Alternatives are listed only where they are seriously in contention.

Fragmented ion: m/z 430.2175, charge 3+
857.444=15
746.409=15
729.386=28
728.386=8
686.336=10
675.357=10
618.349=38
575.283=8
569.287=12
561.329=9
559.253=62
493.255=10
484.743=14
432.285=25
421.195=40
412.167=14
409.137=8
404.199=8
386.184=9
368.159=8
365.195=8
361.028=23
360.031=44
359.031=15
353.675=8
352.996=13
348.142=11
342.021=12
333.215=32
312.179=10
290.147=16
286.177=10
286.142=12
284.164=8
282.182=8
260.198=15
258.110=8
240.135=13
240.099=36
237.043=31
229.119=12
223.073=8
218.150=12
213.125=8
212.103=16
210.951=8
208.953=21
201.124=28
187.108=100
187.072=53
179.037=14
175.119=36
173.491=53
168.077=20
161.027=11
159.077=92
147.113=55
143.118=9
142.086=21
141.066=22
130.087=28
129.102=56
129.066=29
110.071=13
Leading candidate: DAVEQQGEVK(+58.01)K
Conf.: 75%
Other candidates: other 25%
Precursor neutral mass: 1287.631 Da
Peaks accounted for:
- a2, 159.077
- y1-H2O, 129.102
- y1, 147.113
- b2, 187.072
- y5, 618.349
- y2, 333.215
- y6-NH3, 729.386
- y1-NH3, 130.087
- y3, 432.285
- y6, 746.409
- y7-NH3, 857.444
- b3, 286.142
- y8-H2O(2+), 493.255
- y4, 561.329
- y6-NH3(2+), 365.195

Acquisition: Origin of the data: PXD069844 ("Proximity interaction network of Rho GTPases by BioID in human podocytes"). Sample: Homo sapiens. Sample details: material: immortalized podocytes, streptavidin pulldown; treatment: BioID bait Cdc42; genotype: wild type. Protein cleavage by trypsin. The mass spectrometer was Orbitrap Fusion.